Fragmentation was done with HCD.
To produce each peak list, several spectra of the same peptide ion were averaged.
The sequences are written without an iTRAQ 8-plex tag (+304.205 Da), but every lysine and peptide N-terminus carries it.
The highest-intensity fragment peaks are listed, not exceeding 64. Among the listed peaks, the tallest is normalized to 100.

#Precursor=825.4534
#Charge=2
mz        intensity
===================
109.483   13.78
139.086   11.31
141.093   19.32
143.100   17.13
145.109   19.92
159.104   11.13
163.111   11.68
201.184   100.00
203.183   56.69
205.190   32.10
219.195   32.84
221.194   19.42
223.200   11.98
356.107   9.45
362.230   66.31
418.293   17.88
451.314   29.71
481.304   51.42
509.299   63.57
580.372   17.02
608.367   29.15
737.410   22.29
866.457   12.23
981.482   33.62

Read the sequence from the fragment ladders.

The neutral mass calculated from the precursor m/z 825.4534 and charge 2+ is 1648.892 Da.

Start at 1.007 (a proton) and follow the b series from the N-terminus:
b1 362.230: +361.223 = G with the terminal +304.21
b2 509.299: +147.069 = F
b3 608.367: +99.068 = V
b4 737.410: +129.043 = E
b5 866.457: +129.047 = E
b6 981.482: +115.025 = D
Remainder from the last b ion to MH+ minus water: 650.41 = unidentified residues

Reading, N- to C-terminus: GFVEED<650.41> (unresolved stretches are given as masses).

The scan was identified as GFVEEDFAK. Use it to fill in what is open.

- FAK[iTRAQ8plex]: calculated 650.406, observed 650.41
Calculated mass 1648.892 Da; observed 1648.892 Da.

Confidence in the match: 99%
Assignments:
b1 362.230
b2 509.299
a2 481.304
b6 981.482
y1 451.314
b3 608.367
b4 737.410
a3 580.372
b5 866.457